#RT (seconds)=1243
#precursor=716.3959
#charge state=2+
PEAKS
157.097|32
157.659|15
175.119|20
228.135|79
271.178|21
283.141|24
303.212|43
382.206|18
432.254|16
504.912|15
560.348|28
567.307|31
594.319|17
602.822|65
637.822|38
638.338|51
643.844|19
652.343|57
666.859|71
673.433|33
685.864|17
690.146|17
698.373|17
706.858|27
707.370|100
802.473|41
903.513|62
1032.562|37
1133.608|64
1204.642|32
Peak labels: 157.097 b2 | 228.135 b3 | 303.212 y2 | 382.206 b5-H2O | 432.254 y3 | 560.348 y4 | 567.307 y9 2+ | 594.319 y10-NH3 2+ | 602.822 y10 2+ | 638.338 y11 2+ | 666.859 y12 2+ | 673.433 y5 | 802.473 y6 | 903.513 y7 | 1032.562 y8 | 1133.608 y9 | 1204.642 y10
Best hit: VGAATETELKERK [0.99]
Molecular formula: C60H106N18O22 | Monoisotopic mass: 1430.7729 Da | Precursor mass error: +3.0 ppm | From protein: Chaperonin GroEL (groEL, A0ABM5LTA9) | Taxon: Bacillus atrophaeus | Precursor neutral mass: 1430.777 Da | Order not fixed by the main ion series: R12-K13

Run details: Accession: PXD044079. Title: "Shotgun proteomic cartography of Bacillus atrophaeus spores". Species of origin: Bacillus atrophaeus ATCC 9372. The sample: strain: ATCC 9372; material: spores; extract: SDS-PAGE single band, trypsin digest. The proteins were cleaved with trypsin. The measurements were made on Q Exactive HF.